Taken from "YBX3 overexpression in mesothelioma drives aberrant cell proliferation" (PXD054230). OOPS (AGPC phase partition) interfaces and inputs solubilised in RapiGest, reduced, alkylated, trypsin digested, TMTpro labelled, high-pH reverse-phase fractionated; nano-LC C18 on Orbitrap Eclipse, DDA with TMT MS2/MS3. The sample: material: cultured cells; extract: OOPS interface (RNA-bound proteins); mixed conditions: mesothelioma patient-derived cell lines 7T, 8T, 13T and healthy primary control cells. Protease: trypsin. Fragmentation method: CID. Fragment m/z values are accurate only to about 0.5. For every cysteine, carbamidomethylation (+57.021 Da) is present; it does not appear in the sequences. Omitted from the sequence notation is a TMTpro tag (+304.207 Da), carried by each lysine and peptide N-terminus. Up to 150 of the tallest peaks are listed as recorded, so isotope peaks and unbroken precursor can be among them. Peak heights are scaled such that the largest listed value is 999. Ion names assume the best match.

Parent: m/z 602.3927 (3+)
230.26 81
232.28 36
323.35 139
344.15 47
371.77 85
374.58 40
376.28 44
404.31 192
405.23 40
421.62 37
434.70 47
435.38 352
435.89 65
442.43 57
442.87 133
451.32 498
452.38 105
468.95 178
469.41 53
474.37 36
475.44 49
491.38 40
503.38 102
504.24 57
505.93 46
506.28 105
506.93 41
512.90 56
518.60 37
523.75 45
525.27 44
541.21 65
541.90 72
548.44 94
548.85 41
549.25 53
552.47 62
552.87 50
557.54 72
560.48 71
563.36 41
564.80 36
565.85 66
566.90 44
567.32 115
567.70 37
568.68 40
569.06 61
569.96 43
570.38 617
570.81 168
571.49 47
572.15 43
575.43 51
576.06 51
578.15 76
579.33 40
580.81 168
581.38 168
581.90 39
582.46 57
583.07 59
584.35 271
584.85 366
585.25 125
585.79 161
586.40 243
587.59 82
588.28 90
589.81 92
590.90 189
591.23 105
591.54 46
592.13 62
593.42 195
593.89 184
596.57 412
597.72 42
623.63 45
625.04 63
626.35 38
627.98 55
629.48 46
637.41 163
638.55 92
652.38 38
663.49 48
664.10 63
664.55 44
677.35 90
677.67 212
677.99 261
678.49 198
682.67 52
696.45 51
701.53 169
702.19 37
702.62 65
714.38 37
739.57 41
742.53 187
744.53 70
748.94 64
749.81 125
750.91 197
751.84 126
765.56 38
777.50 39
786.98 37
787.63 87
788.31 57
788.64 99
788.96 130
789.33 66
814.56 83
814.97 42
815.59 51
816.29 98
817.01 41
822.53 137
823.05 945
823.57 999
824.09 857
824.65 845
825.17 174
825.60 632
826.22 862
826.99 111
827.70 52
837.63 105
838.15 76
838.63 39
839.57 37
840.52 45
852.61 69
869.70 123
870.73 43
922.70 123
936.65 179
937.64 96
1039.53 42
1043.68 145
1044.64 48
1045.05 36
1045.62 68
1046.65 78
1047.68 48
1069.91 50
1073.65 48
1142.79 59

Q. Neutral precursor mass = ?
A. 1804.156 Da; that is (m/z − 1.00728) times 3.

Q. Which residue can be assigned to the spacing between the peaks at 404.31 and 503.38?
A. The spacing comes out at 99.07. That corresponds to valine (V), residue mass 99.07.

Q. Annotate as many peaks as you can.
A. 451.32 y1, 548.44 y2, 323.35 y3 2+, 742.53 y4, 371.77 y4 2+, 936.65 y6, 468.95 y6 2+, 701.53 y10 2+, 404.31 b1, 503.38 b2, 869.70 b5, 435.38 b5 2+, 580.81 b8 2+, 677.99 b10 2+, 596.57 precursor-H2O 3+, 405.23 b1 iso1, 452.38 y1 iso1, 870.73 b5 iso1, 937.64 y6 iso1

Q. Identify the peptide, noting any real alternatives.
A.
* VVPLRPPPPPK (0.98)

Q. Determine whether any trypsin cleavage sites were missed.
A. Zero.